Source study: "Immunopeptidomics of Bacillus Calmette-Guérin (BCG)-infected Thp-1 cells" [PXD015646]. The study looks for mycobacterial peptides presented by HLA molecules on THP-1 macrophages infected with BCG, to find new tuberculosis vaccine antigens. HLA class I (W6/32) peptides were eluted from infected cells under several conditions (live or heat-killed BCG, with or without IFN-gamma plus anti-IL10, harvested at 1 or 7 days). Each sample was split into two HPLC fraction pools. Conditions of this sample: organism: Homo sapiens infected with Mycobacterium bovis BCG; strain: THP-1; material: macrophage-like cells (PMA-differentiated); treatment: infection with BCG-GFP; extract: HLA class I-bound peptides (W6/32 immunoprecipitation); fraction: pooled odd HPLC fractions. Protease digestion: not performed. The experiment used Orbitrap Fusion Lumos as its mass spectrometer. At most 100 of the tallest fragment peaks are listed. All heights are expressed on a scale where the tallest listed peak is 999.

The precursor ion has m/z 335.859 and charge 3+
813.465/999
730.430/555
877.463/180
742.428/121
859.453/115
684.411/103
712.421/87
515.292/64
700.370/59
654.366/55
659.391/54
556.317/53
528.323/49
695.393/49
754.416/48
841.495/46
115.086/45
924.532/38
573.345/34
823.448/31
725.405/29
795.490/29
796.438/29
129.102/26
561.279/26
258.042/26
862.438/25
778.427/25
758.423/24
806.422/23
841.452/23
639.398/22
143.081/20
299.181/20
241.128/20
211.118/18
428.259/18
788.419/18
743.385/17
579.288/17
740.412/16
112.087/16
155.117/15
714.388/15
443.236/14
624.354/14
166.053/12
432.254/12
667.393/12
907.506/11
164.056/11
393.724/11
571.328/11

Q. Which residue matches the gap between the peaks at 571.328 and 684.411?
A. The match is leucine or isoleucine (L/I): gap 113.083, residue mass 113.084.

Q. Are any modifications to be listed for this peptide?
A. Yes. To report: oxidation on M9.

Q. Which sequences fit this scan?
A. KAARSGLRM[Oxidation]
Probability correct: 0.99
Alternative assignments: nothing close

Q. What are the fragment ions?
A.
m/z 166.05: y1
m/z 579.29: y5
m/z 806.42: y7
m/z 877.46: y8
m/z 571.33: b6
m/z 684.41: b7
m/z 428.26: y4-64
m/z 515.29: y5-64
m/z 561.28: y5-18
m/z 742.43: y7-64
m/z 788.42: y7-18
m/z 813.47: y8-64
m/z 859.45: y8-18
m/z 112.09: Imm-R-17

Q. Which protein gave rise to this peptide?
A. Adenylosuccinate synthetase isozyme 2 (ADSS2, P30520, Homo sapiens), residues 173 to 181.